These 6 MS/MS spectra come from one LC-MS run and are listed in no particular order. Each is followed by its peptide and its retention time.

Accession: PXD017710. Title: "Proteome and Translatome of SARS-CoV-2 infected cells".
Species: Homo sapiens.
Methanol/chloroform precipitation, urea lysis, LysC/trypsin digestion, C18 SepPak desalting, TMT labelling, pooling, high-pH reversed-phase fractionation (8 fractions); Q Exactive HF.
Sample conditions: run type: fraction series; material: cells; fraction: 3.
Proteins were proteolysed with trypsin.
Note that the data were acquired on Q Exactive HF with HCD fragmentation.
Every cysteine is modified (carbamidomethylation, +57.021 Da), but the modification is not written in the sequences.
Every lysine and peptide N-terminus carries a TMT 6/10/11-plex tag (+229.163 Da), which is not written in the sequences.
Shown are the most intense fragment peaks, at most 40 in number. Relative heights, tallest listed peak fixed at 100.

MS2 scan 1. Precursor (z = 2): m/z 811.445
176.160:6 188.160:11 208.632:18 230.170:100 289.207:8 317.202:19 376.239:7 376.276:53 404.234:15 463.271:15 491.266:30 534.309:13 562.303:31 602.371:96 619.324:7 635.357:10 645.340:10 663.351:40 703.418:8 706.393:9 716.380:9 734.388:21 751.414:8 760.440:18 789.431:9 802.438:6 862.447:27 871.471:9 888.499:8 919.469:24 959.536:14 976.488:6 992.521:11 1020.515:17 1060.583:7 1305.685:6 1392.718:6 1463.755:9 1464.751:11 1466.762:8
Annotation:
- 376.28: y1 +K
- 602.37: y3 +PE
- 703.42: y4 +T
- 760.44: y5 +G
- 888.50: y6 +Q
- 959.54: y7 +A
- 1060.58: y8 +T
- 1305.69: y11 +SSA
- 317.20: b1 +S
- 404.23: b2 +S
- 491.27: b3 +S
- 562.30: b4 +A
- 663.35: b5 +T
- 734.39: b6 +A
- 862.45: b7 +Q
- 919.47: b8 +G
- 1020.52: b9 +T
- 871.47: y6-NH3
- 645.34: b5-H2O
- 716.38: b6-H2O
- 289.21: a1
- 376.24: a2
- 463.27: a3
- 534.31: a4
- 635.36: a5
- 706.39: a6
- 992.52: a9
- 802.44: parent-H2O 2+
- 230.17: whole tag
Assignment: SSSATAQGTPEK [99%]
tR = 16.2 min

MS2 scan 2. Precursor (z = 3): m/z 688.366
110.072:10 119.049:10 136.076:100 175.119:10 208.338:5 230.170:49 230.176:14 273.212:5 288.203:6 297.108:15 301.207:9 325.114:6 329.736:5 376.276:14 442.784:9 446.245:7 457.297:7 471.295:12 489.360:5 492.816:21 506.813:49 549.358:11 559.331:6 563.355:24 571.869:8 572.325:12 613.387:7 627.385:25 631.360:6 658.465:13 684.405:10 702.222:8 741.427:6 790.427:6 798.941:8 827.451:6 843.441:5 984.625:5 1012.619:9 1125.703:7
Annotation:
- 297.11: y2 +YD
- 301.21: b1 +A
- 658.47: b2 +K
- 329.74: b2 2+
- 442.78: b4 2+ +PE
- 471.30: b5 2+ +G
- 1012.62: b6 +A
- 506.81: b6 2+
- 1125.70: b7 +L
- 563.36: b7 2+
- 627.39: b8 2+ +Q
- 684.41: b9 2+ +N
- 741.43: b10 2+ +N
- 798.94: b11 2+ +D
- 827.45: b12 2+ +G
- 790.43: b11-NH3 2+
- 273.21: a1
- 984.63: a6
- 136.08: imm Y
- 230.17: whole tag
Assignment: AKPEGALQNNDGLYD [99%]
tR = 56.9 min

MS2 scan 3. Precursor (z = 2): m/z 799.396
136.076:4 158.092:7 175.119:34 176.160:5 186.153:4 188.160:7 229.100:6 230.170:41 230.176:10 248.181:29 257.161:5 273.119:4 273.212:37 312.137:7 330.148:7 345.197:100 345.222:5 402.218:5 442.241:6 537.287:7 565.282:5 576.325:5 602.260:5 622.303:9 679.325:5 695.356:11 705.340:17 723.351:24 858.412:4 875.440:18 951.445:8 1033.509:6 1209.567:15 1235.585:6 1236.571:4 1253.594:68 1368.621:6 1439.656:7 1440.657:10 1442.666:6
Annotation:
- 175.12: y1 +R
- 345.22: y3 +AV
- 875.44: y8
- 1033.51: y10 +GT
- 1253.59: y12 +GY
- 345.20: b1 +N[Deamidated]
- 402.22: b2 +G
- 565.28: b3 +Y
- 622.30: b4 +G
- 723.35: b5 +T
- 951.45: b7 +PM
- 158.09: y1-NH3
- 257.16: y2-NH3
- 442.24: y4-NH3
- 858.41: y8-NH3
- 1235.59: y12-H2O
- 1236.57: y12-NH3
- 705.34: b5-H2O
- 537.29: a3
- 695.36: a5
- 229.10: int(PM)
- 273.12: int(SNA)
- 312.14: int(TPM-H2O)
- 330.15: int(TPM)
- 602.26: int(PMTSNA)
- 136.08: imm Y
- 230.17: whole tag
Assignment: N[Deamidated]GYGTPMTSNAVR [99%]
tR = 37.8 min

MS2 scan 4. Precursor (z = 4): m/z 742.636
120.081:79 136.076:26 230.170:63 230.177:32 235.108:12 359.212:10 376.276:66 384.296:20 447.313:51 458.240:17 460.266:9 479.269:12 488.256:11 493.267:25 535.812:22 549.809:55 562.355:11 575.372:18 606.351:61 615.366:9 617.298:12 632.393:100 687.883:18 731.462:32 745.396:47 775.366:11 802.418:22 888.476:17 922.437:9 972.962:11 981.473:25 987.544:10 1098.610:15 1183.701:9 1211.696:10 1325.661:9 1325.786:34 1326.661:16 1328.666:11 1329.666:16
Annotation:
- 376.28: y1 +K
- 447.31: y2 +A
- 575.37: y3 +Q
- 632.39: y4 +G
- 731.46: y5 +V
- 493.27: b7 2+
- 1098.61: b8 +I
- 549.81: b8 2+
- 1211.70: b9 +I
- 606.35: b9 2+
- 687.88: b10 2+ +Y
- 745.40: b11 2+ +N[Deamidated]
- 802.42: b12 2+ +N
- 981.47: b15 2+ +NED
- 615.37: y4-NH3
- 972.96: b15-NH3 2+
- 1183.70: a9
- 120.08: imm F
- 136.08: imm Y
- 230.17: whole tag
Assignment: TSRPENAIIYN[Deamidated]NNEDFQVGQAK [90%] or TSRPENAIIYNN[Deamidated]NEDFQVGQAK [5%]
Localization is not certain.
tR = 69.9 min

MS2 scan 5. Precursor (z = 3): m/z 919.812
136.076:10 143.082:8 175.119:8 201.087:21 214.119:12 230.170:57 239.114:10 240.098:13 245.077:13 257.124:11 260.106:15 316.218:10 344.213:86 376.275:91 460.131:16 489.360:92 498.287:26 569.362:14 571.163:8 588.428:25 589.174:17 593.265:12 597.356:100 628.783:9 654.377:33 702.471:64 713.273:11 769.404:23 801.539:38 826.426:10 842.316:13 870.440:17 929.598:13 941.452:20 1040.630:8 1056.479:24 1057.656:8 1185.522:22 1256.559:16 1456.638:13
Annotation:
- 376.28: y1 +K
- 489.36: y2 +L
- 588.43: y3 +V
- 702.47: y4 +N
- 801.54: y5 +V
- 929.60: y6 +Q
- 1057.66: y7 +Q
- 344.21: b1 +N
- 498.29: b3 +PG
- 597.36: b4 +V
- 654.38: b5 +G
- 769.40: b6 +N[Deamidated]
- 826.43: b7 +G
- 941.45: b8 +D
- 1056.48: b9 +D
- 1185.52: b10 +E
- 1256.56: b11 +A
- 1456.64: b13 +AE
- 1040.63: y7-NH3
- 316.22: a1
- 569.36: a4
- 143.08: int(AA)
- 201.09: int(EA)
- 214.12: int(VN)
- 245.08: int(DE)
- 257.12: int(QQ)
- 260.11: int(MQ)
- 230.17: whole tag
Assignment: NPGVGN[Deamidated]GDDEAAELMQQVNVLK [99%]
tR = 125.8 min

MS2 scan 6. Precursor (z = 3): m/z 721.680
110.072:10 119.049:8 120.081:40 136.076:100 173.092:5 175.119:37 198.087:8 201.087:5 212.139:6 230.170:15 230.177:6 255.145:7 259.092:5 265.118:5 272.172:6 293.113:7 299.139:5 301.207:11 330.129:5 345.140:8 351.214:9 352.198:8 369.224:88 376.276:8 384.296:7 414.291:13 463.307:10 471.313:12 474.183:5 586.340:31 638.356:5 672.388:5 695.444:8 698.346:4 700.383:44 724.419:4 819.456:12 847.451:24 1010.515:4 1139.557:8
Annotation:
- 175.12: y1 +R
- 272.17: y2 +P
- 369.22: y3 +P
- 698.35: y6 +VDD
- 301.21: b1 +A
- 414.29: b2 +L
- 471.31: b3 +G
- 586.34: b4 +N[Deamidated]
- 700.38: b5 +N
- 847.45: b6 +F
- 1010.52: b7 +Y
- 1139.56: b8 +E
- 255.15: y2-NH3
- 351.21: y3-H2O
- 352.20: y3-NH3
- 672.39: a5
- 819.46: a6
- 265.12: int(YE-CO)
- 293.11: int(YE)
- 330.13: int(VDD)
- 120.08: imm F
- 136.08: imm Y
- 230.17: whole tag
Assignment: ALGN[Deamidated]NFYEYYVDDPPR [98%]
tR = 100.5 min